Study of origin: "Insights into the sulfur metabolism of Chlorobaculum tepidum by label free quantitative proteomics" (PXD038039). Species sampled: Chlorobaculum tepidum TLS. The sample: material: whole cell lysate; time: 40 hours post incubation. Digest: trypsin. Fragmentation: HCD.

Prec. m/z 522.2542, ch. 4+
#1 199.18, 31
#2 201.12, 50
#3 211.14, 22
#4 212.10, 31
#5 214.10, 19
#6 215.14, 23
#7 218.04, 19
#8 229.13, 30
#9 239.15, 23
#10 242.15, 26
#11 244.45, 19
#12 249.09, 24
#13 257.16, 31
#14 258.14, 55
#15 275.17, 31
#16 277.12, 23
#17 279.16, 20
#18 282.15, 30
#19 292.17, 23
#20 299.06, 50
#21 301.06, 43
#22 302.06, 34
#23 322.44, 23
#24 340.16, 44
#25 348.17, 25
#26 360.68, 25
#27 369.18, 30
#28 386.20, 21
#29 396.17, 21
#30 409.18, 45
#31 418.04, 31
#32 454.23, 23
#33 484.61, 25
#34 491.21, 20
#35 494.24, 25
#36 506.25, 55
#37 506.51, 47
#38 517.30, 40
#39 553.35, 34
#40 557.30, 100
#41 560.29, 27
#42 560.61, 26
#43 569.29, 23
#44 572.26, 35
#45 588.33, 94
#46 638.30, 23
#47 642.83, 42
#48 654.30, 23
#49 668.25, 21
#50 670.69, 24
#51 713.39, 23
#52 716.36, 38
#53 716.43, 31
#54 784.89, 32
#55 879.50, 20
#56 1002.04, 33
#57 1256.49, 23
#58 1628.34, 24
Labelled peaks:
249.09 → a2
257.16 → y2-H2O
258.14 → y2-NH3
275.17 → y2
386.20 → y3-H2O
454.23 → b4-CH4SO
506.25 → precursor-CH4SO++++
506.51 → precursor-CH4SO++++ isotope
517.30 → y4
560.29 → y9-H2O++
569.29 → y9++
588.33 → y5
642.83 → y10++
716.36 → y11++
716.43 → y6
784.89 → y12++
879.50 → y7
Best match: M[Oxidation]ELQHFFEEYKALEQK (prob. 99%)
PTMs: oxidation on M1; Mass error: -0.0 ppm; Intensity explained: 34%; Backbone bonds with an ion: 9 of 15; Protein: inorganic diphosphatase (ppa, Q8KE67); Protein positions: 93-108; Residues the ladder does not order: M1-Q4, L13-E14, Q15-K16